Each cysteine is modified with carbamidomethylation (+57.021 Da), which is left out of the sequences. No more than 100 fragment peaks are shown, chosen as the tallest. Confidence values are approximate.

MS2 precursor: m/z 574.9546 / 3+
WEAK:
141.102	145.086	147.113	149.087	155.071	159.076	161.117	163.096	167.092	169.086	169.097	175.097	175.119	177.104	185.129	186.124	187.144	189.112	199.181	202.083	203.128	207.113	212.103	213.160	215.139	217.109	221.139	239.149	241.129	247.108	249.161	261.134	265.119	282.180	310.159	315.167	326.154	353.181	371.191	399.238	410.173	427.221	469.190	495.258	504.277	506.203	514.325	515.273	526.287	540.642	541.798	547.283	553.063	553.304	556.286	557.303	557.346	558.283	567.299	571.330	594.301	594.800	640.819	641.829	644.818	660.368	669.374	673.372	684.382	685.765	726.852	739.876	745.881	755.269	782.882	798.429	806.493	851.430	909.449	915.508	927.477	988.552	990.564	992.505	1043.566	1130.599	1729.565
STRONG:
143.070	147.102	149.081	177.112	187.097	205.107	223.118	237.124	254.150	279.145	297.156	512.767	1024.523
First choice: GTLYTYPENFRAYK (high, 99%)
Formula: C81H115N19O23; Monoisotopic mass: 1721.8413 Da; Mass error: +0.4 ppm; Explained intensity: 17%; Backbone bonds with an ion: 8 of 13; Source protein: Elongation factor 1-gamma (eEF1gamma, Q9NJH0); Protein's organism: Drosophila melanogaster; Neutral mass: 1721.842 Da; Order not shown by the fragments: G1-T2, L3-Y4, F10-Y13
Fragment annotation: 147.113 [y1] | 684.382 [y5] | 798.429 [y6] | 927.477 [y7] | 1024.523 [y8] | 512.767 [y8^2] | 594.301 [y9^2] | 644.818 [y10^2] | 782.882 [y12^2] | 159.076 [b2] | 909.449 [y7-H2O] | 254.150 [b3-H2O]

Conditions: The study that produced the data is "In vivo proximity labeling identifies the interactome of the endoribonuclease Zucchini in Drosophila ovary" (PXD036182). Sample species: Drosophila melanogaster. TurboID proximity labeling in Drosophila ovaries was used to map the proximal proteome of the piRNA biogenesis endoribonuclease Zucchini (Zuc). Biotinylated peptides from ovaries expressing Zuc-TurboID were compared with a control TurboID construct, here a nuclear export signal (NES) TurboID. Experimental condition: material: ovary; extract: streptavidin-enriched biotinylated peptides. The digesting enzyme was trypsin. The fragmentation method was HCD, and the measurements were made on Orbitrap Eclipse.